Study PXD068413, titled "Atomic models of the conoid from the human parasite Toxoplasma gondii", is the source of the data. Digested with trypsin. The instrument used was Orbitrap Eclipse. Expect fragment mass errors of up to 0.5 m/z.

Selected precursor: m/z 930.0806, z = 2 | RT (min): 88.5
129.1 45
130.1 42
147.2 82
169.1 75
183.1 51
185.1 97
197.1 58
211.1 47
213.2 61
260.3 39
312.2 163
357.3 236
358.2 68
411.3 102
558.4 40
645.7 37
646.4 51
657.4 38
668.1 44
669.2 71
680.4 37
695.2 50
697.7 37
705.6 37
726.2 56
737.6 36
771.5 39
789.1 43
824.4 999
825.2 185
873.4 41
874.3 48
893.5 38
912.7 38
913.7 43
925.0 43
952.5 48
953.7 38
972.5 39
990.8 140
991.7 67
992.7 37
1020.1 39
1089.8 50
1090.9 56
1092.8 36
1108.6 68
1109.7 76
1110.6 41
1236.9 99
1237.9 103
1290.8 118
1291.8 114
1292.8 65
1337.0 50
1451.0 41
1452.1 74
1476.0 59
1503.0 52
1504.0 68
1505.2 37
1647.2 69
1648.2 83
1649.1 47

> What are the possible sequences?
1. LVPVDVFVPRPVAIPIK | 99%

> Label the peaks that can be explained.
147.2 [y1+ +K], 260.3 [y2+ +I], 357.3 [y3+ +P], 737.6 [y7+], 990.8 [y9+ +PR], 1089.8 [y10+ +V], 1236.9 [y11+ +F], 1451.0 [y13+ +DV], 726.2 [y13++], 1647.2 [y15+ +PV], 824.4 [y15++], 213.2 [b2+ +LV], 1503.0 [b14+], 129.1 [y1-H2O+], 185.1 [a2+], 1290.8 [a12+], 358.2 [y3+ isotope], 991.7 [y9+ isotope], 1648.2 [y15+ isotope]